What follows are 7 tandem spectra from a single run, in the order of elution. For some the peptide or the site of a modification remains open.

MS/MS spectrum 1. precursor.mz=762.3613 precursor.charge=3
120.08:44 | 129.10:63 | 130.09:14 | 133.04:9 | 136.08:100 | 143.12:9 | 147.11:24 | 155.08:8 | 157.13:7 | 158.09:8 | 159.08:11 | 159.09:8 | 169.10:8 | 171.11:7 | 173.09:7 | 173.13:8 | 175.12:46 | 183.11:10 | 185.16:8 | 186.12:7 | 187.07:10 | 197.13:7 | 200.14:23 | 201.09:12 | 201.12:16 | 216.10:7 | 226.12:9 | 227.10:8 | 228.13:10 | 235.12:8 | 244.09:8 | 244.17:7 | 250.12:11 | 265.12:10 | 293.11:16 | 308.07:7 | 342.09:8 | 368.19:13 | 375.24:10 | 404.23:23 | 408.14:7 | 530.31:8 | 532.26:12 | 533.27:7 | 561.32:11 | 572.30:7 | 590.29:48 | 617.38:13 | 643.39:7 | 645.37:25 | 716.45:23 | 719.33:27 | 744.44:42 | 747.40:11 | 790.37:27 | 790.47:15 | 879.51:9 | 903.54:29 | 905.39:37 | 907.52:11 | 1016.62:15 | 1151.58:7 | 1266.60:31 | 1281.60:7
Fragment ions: 120.08 = imm(F), 136.08 = imm(Y), 158.09 = y1-NH3, 159.08 = int. SA, 173.09 = int. AE-CO, 175.12 = y1, 187.07 = int. DA, 201.09 = int. AE, 265.12 = int. YE-CO, 293.11 = int. YE, 368.19 = b3-NH3, 404.23 = y4, 408.14 = int. YED, 533.27 = y5, 590.29 = y6, 617.38 = a5, 645.37 = b5, 716.45 = a6, 719.33 = y7, 744.44 = b6, 790.37 = y8, 905.39 = y9, 1151.58 = b9, 1266.60 = b10
Putative peptide: IRDFLVYEDDLDAEGESAAR with an M+1 precursor (confidence 99%)

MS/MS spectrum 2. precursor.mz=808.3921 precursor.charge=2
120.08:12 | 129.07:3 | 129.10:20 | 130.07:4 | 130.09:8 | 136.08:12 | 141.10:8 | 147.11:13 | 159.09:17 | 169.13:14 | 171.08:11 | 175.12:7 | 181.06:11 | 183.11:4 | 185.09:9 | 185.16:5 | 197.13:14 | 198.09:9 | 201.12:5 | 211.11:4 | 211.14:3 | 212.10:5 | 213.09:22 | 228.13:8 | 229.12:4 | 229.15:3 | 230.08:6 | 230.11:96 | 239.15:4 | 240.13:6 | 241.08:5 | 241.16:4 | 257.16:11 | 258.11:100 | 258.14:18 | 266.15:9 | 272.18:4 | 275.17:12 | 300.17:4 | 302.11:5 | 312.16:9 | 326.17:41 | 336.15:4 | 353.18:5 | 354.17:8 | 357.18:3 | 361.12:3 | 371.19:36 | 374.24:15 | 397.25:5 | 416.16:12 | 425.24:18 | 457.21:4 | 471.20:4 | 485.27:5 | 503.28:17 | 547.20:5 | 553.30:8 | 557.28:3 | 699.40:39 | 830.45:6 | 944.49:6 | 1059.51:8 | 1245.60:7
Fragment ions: 129.10 = y1-H2O, 130.09 = y1-NH3, 147.11 = y1, 159.09 = imm(W), 169.13 = int. PV-CO, 197.13 = int. PV, 201.12 = int. VE-CO, 211.11 = int. VE-H2O, 228.13 = int. VQ, 229.12 = int. VE, 230.08 = int. DN, 230.11 = a2, 241.08 = b2-NH3, 257.16 = y2-H2O, 258.11 = b2, 258.14 = y2-NH3, 272.18 = int. IW-CO, 275.17 = y2, 300.17 = int. IW, 302.11 = int. WD, 326.17 = int. PVE, 353.18 = b3-H2O, 354.17 = b3-NH3, 357.18 = int. EVQ, 361.12 = int. DNM, 371.19 = b3, 374.24 = y3, 416.16 = int. WDN, 425.24 = int. PVEV, 457.21 = int. MPVE, 485.27 = y4-H2O, 503.28 = y4, 547.20 = int. WDNM, 553.30 = int. PVEVQ, 699.40 = y6, 830.45 = y7, 944.49 = y8, 1059.51 = y9, 1245.60 = y10
Putative peptide: NE[Methyl]IWDNMPVEVQK (confidence 85%); or something else (confidence 15%)

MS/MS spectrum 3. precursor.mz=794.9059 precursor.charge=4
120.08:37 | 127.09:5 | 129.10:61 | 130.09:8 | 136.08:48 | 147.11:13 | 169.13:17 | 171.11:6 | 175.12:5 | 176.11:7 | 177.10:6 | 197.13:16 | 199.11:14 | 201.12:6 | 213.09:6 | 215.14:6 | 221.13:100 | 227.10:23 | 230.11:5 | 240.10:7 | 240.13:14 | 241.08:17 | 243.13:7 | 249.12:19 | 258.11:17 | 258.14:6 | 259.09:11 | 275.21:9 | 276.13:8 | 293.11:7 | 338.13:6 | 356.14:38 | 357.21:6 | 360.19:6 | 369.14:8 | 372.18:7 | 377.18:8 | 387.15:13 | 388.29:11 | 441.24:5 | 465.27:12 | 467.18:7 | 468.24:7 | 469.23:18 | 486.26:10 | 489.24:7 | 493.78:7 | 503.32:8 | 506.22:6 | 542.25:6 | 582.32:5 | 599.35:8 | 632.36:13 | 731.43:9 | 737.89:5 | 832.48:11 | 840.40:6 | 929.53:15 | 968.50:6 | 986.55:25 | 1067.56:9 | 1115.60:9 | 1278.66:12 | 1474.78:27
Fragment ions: 120.08 = imm(F), 129.10 = y1-H2O, 130.09 = y1-NH3, 136.08 = imm(Y), 147.11 = y1, 169.13 = int. VP-CO, 171.11 = int. PT-CO, 197.13 = int. VP, 199.11 = int. PT, 201.12 = int. TV, 215.14 = int. EI-CO, 221.13 = a2, 227.10 = int. EP, 230.11 = int. QE-CO, 240.10 = int. QE-H2O, 240.13 = int. EK-H2O, 241.08 = int. EE-H2O, 243.13 = int. EI, 249.12 = b2, 258.11 = int. QE, 258.14 = int. EK, 259.09 = int. EE, 275.21 = y2, 276.13 = int. FQ, 293.11 = int. YE, 338.13 = int. EEP-H2O, 356.14 = int. EEP, 357.21 = y6-H2O++, 360.19 = int. PVY, 369.14 = int. QEE-H2O, 372.18 = int. EEI, 377.18 = b3, 387.15 = int. QEE, 388.29 = y3, 465.27 = y8++, 469.23 = int. PEEI, 486.26 = int. EEKV, 493.78 = y9++, 503.32 = y4, 506.22 = b4, 542.25 = int. PTVED, 632.36 = y5, 731.43 = y6, 737.89 = y13++, 832.48 = y7, 929.53 = y8, 986.55 = y9, 1115.60 = y10, 1278.66 = y11, 1474.78 = y13
Putative peptide: TFQEEPEEIIEEKVPVYEGPTVEDLKK with an M+1 precursor (confidence 99%)

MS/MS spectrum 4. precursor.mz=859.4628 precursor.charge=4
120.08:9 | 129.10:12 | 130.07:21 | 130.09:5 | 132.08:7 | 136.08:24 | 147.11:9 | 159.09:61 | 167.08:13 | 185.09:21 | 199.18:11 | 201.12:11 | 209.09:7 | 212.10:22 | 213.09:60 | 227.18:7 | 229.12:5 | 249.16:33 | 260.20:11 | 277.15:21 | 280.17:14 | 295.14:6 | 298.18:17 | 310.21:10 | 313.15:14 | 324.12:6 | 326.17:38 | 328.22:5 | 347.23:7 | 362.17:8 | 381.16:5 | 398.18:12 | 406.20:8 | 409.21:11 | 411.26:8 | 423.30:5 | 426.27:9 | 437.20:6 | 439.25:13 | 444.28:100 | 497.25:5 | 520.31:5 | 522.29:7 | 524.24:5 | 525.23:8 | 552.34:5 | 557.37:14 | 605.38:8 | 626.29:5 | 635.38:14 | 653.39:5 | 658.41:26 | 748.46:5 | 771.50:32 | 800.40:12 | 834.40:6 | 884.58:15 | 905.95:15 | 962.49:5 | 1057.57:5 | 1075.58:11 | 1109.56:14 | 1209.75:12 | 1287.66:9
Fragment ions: 129.10 = y1-H2O, 130.09 = y1-NH3, 136.08 = imm(Y), 147.11 = y1, 159.09 = imm(W), 167.08 = int. PS-H2O, 185.09 = int. PS, 199.18 = int. II-CO, 201.12 = int. SI, 212.10 = int. NP, 213.09 = int. PD, 227.18 = int. II, 249.16 = a2, 260.20 = y2, 277.15 = b2, 280.17 = int. IPS-H2O, 295.14 = int. PTN-H2O, 298.18 = int. IPS, 310.21 = int. ILT-H2O, 313.15 = int. PTN, 326.17 = int. LPD, 328.22 = int. ILT, 347.23 = y3, 398.18 = int. PNW, 406.20 = b3, 411.26 = int. IPSI, 426.27 = y4-H2O, 439.25 = int. PDII, 444.28 = y4, 497.25 = int. PNWV, 525.23 = int. PDPTN, 552.34 = int. PDIIL, 557.37 = y5, 605.38 = y11++, 626.29 = int. PNWVE, 653.39 = int. PDIILT, 658.41 = y6, 771.50 = y7, 800.40 = b14++, 834.40 = b7, 884.58 = y8, 905.95 = b16++, 962.49 = b8, 1057.57 = b9-H2O, 1075.58 = b9, 1209.75 = y11, 1287.66 = b11
Putative peptide: LYEANKDKLPDPTNPNWVEPDIILTIPSIK with an M+1 precursor (confidence 99%)

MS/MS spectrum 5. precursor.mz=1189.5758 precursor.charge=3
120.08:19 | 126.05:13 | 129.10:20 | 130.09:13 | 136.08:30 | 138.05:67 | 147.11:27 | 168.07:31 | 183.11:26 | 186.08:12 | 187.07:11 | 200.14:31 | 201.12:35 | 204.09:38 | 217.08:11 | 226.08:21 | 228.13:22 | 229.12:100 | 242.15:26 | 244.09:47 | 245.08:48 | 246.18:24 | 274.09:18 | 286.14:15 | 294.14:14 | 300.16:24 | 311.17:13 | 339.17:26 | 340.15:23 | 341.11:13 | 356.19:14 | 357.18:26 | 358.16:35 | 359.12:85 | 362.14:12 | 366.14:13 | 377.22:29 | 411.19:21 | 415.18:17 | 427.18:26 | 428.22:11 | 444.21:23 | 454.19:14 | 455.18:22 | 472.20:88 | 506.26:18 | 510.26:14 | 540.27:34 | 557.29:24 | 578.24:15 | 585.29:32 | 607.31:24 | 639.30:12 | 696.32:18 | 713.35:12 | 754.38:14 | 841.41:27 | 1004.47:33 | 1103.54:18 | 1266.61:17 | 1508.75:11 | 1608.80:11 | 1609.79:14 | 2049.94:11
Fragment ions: 120.08 = imm(F), 129.10 = y1-H2O, 130.09 = y1-NH3, 136.08 = imm(Y), 147.11 = y1, 187.07 = int. DA, 200.14 = int. NI-CO, 201.12 = a2, 217.08 = int. ES, 226.08 = int. EN-H2O, 228.13 = int. NI, 229.12 = b2, 242.15 = int. IQ, 244.09 = int. EN, 245.08 = int. DE, 246.18 = y2, 286.14 = int. DAV, 300.16 = int. LDA, 339.17 = int. ENI-H2O, 340.15 = b3-H2O, 341.11 = int. DEN-H2O, 356.19 = int. NIQ, 357.18 = int. ENI, 358.16 = b3, 359.12 = int. DEN, 362.14 = int. TEM, 377.22 = y3, 415.18 = int. DAVE, 444.21 = a4, 454.19 = b4-H2O, 455.18 = b4-NH3, 472.20 = b4, 506.26 = y4, 557.29 = a5, 585.29 = b5, 607.31 = y5, 696.32 = b6-NH3, 713.35 = b6, 754.38 = y6, 841.41 = y7, 1004.47 = y8, 1103.54 = y9, 1266.61 = y10, 1608.80 = y13, 1609.79 = y13 M+1
Putative peptide: IDENIQLDAVEYIESSHTLQYVYSFTEMVK with an M+2 precursor (confidence 65%); or IDENIQLDAVEYIESSHTLQ[Deamidated]YVYSFTEMVK with an M+1 precursor (confidence 35%)

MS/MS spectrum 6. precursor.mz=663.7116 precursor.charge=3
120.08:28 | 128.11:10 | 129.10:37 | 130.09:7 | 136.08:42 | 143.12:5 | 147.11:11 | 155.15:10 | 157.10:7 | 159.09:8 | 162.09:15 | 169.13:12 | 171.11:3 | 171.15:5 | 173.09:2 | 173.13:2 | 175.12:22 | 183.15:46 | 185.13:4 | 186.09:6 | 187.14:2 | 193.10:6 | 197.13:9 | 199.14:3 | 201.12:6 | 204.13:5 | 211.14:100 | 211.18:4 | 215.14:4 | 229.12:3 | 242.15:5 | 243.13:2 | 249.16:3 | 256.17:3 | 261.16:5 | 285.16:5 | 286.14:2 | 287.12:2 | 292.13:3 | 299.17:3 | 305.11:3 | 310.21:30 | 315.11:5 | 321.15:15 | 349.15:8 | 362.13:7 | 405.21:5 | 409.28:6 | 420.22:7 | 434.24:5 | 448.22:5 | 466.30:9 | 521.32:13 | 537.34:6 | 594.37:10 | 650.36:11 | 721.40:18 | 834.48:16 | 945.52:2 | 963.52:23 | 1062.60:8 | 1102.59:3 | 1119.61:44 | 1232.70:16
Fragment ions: 120.08 = imm(F), 129.10 = int. VG-CO, 136.08 = imm(Y), 143.12 = int. AV-CO, 157.10 = int. VG, 171.11 = int. AV, 171.15 = int. VV-CO, 175.12 = y1, 183.15 = a2, 185.13 = int. LA, 186.09 = int. GAG, 199.14 = int. VV, 201.12 = int. VE-CO, 211.14 = b2, 215.14 = int. EL-CO, 229.12 = int. VE, 243.13 = int. EL, 256.17 = int. VVG, 261.16 = y4++, 285.16 = int. VGAG, 286.14 = int. GVE, 292.13 = int. AGY, 310.21 = b3, 349.15 = int. GAGY, 405.21 = int. AGYI, 409.28 = b4, 466.30 = b5, 521.32 = y4, 537.34 = b6, 650.36 = y5, 721.40 = y6, 834.48 = y7, 945.52 = y8-H2O, 963.52 = y8, 1062.60 = y9, 1102.59 = y10-NH3, 1119.61 = y10, 1232.70 = y11
Putative peptide: [Delta:H(2)C(2)]-IAVVGAGYIGVELAEAFKR (confidence 90%)

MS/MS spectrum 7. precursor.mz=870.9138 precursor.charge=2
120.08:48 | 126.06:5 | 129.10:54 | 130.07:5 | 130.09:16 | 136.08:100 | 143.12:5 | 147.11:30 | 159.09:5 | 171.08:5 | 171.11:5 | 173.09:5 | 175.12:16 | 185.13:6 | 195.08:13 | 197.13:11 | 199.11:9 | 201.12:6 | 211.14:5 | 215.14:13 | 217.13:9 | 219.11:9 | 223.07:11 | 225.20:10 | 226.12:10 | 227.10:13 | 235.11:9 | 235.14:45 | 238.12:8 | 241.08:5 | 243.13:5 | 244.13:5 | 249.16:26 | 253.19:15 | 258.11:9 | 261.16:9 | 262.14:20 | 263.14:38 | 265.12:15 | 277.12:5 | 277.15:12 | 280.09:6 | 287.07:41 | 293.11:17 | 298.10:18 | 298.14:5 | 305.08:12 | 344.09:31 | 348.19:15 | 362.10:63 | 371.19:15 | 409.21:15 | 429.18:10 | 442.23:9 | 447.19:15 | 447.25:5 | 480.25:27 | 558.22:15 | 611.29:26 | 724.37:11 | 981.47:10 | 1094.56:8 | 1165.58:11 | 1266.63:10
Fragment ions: 120.08 = imm(F), 129.10 = y1-H2O, 130.09 = y1-NH3, 147.11 = y1, 241.08 = b2-CH4SO, 244.13 = y2-H2O, 262.14 = y2, 287.07 = b2-H2O, 298.10 = b3-CH4SO, 305.08 = b2, 344.09 = b3-H2O, 362.10 = b3, 371.19 = int. LEQ, 409.21 = y3, 442.23 = int. ALEQ, 480.25 = y4, 558.22 = b5-H2O, 611.29 = y5, 724.37 = y6, 981.47 = y8, 1094.56 = y9, 1165.58 = y10, 1266.63 = y11
Putative peptide: [Acetyl]-M[Oxidation]DGLTALEQIMAFDK (confidence 80%); or something else (confidence 20%)

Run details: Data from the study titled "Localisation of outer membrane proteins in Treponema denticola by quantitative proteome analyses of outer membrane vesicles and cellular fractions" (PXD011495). organism=Treponema denticola ATCC 35405. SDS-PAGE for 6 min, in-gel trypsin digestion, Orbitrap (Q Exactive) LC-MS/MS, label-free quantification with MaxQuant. Experimental condition: strain: ATCC 35405. Peptides were produced with trypsin as the protease. The mass spectrometer was Q Exactive.